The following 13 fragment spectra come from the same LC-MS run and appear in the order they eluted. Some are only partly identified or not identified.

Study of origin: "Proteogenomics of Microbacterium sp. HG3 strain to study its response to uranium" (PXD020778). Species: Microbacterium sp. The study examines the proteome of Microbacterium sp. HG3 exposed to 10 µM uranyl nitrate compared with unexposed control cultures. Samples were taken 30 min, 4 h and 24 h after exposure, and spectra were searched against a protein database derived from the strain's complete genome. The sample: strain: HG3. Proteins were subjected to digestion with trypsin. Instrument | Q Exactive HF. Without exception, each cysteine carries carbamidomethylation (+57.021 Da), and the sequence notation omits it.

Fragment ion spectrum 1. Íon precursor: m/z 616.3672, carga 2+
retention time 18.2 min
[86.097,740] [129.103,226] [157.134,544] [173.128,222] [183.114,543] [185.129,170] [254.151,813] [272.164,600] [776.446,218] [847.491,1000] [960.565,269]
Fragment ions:
960.565 y8
272.164 b3 +VAT
254.151 b3-18
Top candidate: VATVTATRTRR
Estimated confidence: 0.25

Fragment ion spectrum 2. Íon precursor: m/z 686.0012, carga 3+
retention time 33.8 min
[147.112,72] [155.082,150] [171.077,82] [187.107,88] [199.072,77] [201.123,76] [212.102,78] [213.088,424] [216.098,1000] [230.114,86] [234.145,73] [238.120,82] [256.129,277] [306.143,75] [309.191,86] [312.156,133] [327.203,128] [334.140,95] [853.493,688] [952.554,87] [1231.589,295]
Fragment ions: none
Top candidate: no confident match

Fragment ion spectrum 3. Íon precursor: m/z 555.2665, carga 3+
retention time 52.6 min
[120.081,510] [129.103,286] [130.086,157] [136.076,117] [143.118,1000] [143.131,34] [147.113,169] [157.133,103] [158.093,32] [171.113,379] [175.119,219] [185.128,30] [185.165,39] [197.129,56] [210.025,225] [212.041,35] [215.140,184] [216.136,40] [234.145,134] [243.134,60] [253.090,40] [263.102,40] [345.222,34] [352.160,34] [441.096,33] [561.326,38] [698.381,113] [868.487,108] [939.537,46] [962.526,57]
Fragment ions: none
Top candidate: none found

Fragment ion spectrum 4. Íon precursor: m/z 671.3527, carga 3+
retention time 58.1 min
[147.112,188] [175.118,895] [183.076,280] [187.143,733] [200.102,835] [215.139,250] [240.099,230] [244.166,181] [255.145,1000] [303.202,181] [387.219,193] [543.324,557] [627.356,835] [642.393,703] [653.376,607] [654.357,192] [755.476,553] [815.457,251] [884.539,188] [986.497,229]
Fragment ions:
387.219 y4
543.324 y5 +R
642.393 y6 +V
755.476 y7 +L
200.102 b2 +AQ
183.076 b2-17
Top candidate: AQAQTLEEQEELVRPTIG
Estimated confidence: 0.50
Close rivals: AQAQTLEEQEQLVRPTIG isolated at M+1 (0.40)

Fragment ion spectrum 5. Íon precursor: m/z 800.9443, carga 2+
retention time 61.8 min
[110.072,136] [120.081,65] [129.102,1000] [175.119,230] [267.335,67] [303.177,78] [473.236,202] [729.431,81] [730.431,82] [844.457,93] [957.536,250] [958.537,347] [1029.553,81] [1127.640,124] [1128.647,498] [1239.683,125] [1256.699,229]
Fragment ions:
175.119 y1 +R
303.177 y3 +GA
729.431 y7
844.457 y8 +D
957.536 y9 +I
1127.640 y11 +GI
473.236 b4
730.431 y7 13C
958.537 y9 13C
1128.647 y11 13C
Top candidate: TDKQGIIDIALEGAR isolated at M+1
Estimated confidence: 0.90
Modifications: none
Share of listed intensity explained: 54%
Bond coverage: 6 of 14
Order not fixed by the main ion series: T1-Q4, G5-I6, I9-E12, G13-A14

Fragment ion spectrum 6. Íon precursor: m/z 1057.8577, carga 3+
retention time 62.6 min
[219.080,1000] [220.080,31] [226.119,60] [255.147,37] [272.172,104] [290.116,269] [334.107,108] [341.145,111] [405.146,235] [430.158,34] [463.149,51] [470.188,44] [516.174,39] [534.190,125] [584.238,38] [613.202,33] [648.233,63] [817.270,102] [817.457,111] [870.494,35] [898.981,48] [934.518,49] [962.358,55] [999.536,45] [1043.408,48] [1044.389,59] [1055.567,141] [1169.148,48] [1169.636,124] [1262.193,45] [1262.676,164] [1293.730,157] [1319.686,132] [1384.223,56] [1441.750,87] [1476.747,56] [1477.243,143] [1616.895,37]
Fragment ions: none
Top candidate: none found
Some peaks fit a peptide that may have been co-isolated: AM(ox)ADENGEQVLEAYPSRPVQVQGLNSVPR, 3+, precursor 1057.53. Ions: b2 219.080, y2 272.172, b3 290.116, b4 405.146, b5 534.190, b6 648.233, b9 962.358, y12 1293.730

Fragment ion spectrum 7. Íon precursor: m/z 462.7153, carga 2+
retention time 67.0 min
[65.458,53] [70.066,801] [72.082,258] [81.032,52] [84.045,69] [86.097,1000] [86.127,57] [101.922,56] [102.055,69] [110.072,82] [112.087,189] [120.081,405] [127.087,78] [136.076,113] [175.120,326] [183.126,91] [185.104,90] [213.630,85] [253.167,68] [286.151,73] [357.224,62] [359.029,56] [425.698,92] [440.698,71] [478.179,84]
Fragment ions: none
Top candidate: none found

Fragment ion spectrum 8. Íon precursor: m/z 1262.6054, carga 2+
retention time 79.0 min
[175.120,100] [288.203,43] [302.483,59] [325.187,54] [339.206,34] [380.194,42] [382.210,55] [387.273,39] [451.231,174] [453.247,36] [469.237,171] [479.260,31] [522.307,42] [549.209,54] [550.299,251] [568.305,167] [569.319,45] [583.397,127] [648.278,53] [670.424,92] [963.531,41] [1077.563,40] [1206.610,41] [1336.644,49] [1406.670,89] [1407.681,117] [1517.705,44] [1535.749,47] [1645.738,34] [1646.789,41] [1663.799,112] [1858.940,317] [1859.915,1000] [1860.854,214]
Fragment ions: none
Top candidate: unknown

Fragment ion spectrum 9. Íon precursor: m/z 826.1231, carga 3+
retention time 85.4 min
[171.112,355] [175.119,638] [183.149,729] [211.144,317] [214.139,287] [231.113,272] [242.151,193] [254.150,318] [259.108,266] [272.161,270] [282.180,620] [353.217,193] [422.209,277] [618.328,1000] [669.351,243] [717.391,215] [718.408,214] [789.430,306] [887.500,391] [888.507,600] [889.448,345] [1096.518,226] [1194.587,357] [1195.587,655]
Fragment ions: none
Top candidate: no confident match

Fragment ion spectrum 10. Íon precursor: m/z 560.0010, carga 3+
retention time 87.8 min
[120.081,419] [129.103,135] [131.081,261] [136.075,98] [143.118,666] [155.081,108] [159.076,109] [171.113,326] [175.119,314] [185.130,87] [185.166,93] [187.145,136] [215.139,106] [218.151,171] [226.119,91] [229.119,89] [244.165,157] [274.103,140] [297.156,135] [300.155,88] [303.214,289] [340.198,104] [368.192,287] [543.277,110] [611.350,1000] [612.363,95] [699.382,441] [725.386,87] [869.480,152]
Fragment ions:
175.119 y1 +R
303.214 y2 +K
699.382 y6
869.480 y8 +GI
171.113 b2 +AV
300.155 b3 +E
143.118 a2
Top candidate: AVELLALVGIPSPDKR
Estimated confidence: 0.90
Modifications: none
Share of listed intensity explained: 36%
Bond coverage: 6 of 15
Order not fixed by the main ion series: A1-V2, L4-V8, G9-I10, P11-D14

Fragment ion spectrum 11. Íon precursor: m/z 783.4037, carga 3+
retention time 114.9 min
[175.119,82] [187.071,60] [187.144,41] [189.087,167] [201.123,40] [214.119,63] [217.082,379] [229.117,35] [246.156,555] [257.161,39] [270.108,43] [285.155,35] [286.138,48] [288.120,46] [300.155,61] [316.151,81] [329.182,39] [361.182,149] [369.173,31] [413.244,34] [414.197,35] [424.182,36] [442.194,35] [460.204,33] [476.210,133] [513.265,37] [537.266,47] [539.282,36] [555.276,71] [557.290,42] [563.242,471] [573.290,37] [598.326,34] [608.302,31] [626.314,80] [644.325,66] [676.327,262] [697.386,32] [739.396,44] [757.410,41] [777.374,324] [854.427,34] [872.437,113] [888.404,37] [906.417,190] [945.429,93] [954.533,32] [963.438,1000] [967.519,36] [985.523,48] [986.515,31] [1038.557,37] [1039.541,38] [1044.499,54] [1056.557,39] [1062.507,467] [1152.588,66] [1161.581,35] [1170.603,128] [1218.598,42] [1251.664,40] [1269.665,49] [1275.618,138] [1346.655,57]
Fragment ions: none
Top candidate: unknown

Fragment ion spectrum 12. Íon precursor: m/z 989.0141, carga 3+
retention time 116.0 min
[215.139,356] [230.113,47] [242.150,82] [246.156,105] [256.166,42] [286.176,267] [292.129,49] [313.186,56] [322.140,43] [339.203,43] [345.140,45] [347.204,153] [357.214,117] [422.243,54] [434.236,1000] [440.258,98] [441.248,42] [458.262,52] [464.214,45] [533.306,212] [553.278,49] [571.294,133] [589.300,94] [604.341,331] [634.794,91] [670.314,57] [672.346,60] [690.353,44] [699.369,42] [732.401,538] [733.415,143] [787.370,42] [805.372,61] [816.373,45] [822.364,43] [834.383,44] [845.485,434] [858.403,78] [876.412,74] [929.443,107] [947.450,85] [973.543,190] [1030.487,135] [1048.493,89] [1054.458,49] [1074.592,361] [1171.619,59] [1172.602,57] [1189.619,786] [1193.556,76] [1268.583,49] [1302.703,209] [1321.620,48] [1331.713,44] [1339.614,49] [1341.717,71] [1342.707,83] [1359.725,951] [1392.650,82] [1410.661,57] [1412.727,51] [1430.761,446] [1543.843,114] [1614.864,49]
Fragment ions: none
Top candidate: not identified

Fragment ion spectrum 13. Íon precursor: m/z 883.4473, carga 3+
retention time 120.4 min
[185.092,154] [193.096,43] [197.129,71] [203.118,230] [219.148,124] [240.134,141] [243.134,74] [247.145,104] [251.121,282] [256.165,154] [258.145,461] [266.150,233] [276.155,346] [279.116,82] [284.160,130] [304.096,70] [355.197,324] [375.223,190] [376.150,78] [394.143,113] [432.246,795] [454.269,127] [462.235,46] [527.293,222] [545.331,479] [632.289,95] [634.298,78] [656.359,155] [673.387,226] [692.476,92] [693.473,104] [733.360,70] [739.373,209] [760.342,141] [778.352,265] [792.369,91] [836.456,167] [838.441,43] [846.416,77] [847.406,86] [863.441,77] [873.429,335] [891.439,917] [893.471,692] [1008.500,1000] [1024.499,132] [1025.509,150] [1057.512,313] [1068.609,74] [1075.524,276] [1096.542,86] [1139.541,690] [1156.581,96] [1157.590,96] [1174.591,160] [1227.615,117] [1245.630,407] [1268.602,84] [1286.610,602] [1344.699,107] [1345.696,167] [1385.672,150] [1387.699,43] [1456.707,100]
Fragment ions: none
Top candidate: no peptide assigned